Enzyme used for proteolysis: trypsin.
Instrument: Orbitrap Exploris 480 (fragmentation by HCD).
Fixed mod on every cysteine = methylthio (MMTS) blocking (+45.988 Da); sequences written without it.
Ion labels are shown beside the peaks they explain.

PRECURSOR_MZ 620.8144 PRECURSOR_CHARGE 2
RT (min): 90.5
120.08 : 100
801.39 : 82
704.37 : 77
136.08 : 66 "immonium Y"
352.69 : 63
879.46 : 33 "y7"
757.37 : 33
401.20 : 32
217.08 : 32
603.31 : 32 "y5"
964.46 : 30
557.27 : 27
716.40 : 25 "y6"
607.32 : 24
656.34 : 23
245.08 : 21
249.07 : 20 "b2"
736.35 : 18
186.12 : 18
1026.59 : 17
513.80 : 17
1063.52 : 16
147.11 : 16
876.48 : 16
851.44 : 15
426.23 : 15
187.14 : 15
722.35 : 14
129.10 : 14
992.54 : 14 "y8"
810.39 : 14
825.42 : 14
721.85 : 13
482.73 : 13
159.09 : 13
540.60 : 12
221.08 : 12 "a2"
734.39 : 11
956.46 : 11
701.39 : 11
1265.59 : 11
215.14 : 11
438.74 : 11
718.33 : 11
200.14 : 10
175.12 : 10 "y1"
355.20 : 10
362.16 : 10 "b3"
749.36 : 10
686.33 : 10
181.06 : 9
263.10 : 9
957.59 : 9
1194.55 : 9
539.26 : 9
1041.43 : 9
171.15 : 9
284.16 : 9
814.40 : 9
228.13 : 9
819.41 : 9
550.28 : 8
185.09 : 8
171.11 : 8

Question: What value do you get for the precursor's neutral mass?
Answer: Result 1239.614 Da; calc: (m/z − 1.00728) × 2.

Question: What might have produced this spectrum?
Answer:
1. VCIYLGLEER: very likely, 90%

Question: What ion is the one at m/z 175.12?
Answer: The ion y1 gives the peak at m/z 175.12; it corresponds to the last residue (R), charge 1+.

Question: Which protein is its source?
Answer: Nicotinate phosphoribosyltransferase (Naprt, Q6XQN1), residues 253 to 262 (shared; other genes: 1).